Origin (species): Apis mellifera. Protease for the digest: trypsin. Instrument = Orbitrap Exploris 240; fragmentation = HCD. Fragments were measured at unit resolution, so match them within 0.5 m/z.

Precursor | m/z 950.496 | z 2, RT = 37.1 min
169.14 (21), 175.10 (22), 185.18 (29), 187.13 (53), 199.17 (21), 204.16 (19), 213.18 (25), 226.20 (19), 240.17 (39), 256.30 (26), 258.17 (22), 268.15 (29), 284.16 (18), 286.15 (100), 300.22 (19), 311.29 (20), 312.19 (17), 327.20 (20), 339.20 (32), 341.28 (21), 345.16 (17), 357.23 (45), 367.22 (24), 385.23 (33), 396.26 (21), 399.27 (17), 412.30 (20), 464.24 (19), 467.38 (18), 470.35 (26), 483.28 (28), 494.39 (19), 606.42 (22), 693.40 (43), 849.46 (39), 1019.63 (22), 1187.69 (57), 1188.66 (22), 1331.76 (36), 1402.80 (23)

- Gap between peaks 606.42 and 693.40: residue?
  The match is serine (S): gap 86.98, residue mass 87.03.

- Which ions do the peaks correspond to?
  464.24 = y4, 606.42 = y6, 693.40 = y7, 849.46 = y9, 1019.63 = y11, 1187.69 = y13, 1331.76 = y15, 1402.80 = y16, 187.13 = b2, 286.15 = b3, 385.23 = b4, 169.14 = b2-H2O, 268.15 = b3-H2O, 367.22 = b4-H2O, 258.17 = a3, 357.23 = a4, 470.35 = a5, 1188.66 = y13 13C

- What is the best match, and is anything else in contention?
  EGVVLAGSPAAVGVSAADMAK (0.99)

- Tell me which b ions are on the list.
  b2, b3 and b4.

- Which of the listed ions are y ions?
  y4, y6, y7, y9, y11, y13, y15 and y16.

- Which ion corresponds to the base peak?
  Ion b3 is the peak at m/z 286.15: the first 3 residues (EGV), charge 1+.

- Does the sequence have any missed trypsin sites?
  Missed sites: 0.